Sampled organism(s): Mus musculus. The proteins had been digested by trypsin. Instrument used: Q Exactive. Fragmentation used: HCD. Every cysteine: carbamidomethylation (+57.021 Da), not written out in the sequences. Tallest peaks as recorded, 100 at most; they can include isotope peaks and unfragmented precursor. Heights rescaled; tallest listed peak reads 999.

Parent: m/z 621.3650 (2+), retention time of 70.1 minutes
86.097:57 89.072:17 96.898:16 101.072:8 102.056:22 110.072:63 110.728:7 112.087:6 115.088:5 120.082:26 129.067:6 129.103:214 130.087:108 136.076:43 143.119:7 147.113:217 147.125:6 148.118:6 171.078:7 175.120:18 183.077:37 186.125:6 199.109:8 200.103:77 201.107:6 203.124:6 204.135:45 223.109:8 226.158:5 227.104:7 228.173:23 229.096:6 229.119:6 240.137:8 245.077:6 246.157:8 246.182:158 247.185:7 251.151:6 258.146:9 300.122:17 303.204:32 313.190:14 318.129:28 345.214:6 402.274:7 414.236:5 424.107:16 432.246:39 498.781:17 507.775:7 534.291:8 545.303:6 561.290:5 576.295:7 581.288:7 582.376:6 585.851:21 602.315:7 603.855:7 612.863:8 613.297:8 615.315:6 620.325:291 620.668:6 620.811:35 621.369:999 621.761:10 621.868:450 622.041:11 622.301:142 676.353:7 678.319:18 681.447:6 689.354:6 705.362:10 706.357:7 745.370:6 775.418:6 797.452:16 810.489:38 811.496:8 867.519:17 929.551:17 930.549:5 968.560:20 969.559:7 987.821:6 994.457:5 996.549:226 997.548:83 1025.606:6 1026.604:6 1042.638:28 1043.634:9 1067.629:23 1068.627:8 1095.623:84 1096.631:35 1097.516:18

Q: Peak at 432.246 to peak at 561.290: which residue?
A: The gap amounts to 129.044; the matching residue is glutamate (E) at residue mass 129.043.

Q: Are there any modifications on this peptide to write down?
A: Nope.

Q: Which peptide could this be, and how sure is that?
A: AQLLRVEGEVK
Confidence in the match: very high, 99%

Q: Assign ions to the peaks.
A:
  147.113 y1
  246.182 y2
  432.246 y4
  561.290 y5
  929.551 y8
  1042.638 y9
  585.851 y10^2+
  200.103 b2
  313.190 b3
  582.376 b5
  681.447 b6
  810.489 b7
  867.519 b8
  996.549 b9
  498.781 b9^2+
  1095.623 b10
  129.103 y1-H2O
  130.087 y1-NH3
  228.173 y2-H2O
  414.236 y4-H2O
  1025.606 y9-NH3
  183.077 b2-NH3
  968.560 a9
  1067.629 a10
  612.863 prec-NH3^2+
  621.369 prec^2+
  229.119 internal-VE
  86.097 Imm-L/I
  101.072 Imm-Q
  102.056 Imm-E
  112.087 Imm-R-NH3
  148.118 y1 isotope
  201.107 b2 isotope
  247.185 y2 isotope
  621.868 prec^2+ isotope
  811.496 b7 isotope
  930.549 y8 isotope
  969.559 a9 isotope
  997.548 b9 isotope
  1026.604 y9-NH3 isotope
  1043.634 y9 isotope
  1068.627 a10 isotope
  1096.631 b10 isotope